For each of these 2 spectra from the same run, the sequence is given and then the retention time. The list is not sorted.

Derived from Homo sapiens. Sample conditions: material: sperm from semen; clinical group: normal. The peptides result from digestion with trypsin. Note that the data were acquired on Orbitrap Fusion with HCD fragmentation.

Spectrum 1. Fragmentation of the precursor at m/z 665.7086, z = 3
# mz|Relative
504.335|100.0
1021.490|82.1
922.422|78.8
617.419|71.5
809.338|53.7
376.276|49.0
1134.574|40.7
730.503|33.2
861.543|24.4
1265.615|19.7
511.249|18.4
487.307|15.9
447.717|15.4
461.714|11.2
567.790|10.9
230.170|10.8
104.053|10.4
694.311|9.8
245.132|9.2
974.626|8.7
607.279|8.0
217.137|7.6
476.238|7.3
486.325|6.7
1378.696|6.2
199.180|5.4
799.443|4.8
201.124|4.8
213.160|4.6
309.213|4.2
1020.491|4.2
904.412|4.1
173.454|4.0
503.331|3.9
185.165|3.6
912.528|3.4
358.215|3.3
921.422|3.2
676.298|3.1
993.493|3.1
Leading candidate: [+229.1629]-MDMSN[+0.9840]IVLMLIQK[+229.1629] (near certain)
Marked peaks:
m/z 104.05: imm M
m/z 185.17: int(IV-CO)
m/z 213.16: int(IV)
m/z 217.14: int(LM-CO)
m/z 230.17: cleaved tag
m/z 245.13: int(LM)
m/z 309.21: y3²⁺
m/z 358.22: int(LML)
m/z 376.28: y1
m/z 476.24: b2
m/z 486.33: y2-H2O
m/z 487.31: y2-NH3
m/z 504.34: y2
m/z 607.28: b3
m/z 617.42: y3
m/z 676.30: b4-H2O
m/z 694.31: b4
m/z 730.50: y4
m/z 809.34: b5
m/z 861.54: y5
m/z 904.41: b6-H2O
m/z 922.42: b6
m/z 974.63: y6
m/z 993.49: a7
m/z 1021.49: b7
m/z 1134.57: b8
m/z 1265.62: b9
m/z 1378.70: b10
Eluted at 38.0 min

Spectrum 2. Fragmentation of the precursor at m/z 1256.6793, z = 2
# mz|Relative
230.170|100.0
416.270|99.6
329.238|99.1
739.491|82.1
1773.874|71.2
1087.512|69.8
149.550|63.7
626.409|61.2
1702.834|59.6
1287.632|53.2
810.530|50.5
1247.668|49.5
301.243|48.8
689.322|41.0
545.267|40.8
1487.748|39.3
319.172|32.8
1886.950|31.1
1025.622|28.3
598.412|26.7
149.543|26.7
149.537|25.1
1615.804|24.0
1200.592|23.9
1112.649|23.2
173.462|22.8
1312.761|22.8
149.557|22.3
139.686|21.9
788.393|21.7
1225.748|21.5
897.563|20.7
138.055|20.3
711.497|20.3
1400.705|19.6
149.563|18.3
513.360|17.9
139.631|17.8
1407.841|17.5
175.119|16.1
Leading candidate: [+229.1629]-VSPLLASQSLSIGNQVGSPESGR (near certain)
Marked peaks:
m/z 175.12: y1
m/z 230.17: cleaved tag
m/z 301.24: a1
m/z 319.17: y3
m/z 329.24: b1
m/z 416.27: b2
m/z 545.27: y5
m/z 598.41: a4
m/z 626.41: b4
m/z 689.32: y7
m/z 711.50: a5
m/z 739.49: b5
m/z 788.39: y8
m/z 810.53: b6
m/z 897.56: b7
m/z 1025.62: b8
m/z 1087.51: y11
m/z 1112.65: b9
m/z 1200.59: y12
m/z 1225.75: b10
m/z 1247.67: p-H2O²⁺
m/z 1287.63: y13
m/z 1312.76: b11
m/z 1400.71: y14
m/z 1407.84: b12-H2O
m/z 1487.75: y15
m/z 1615.80: y16
m/z 1702.83: y17
m/z 1773.87: y18
m/z 1886.95: y19
Eluted at 28.6 min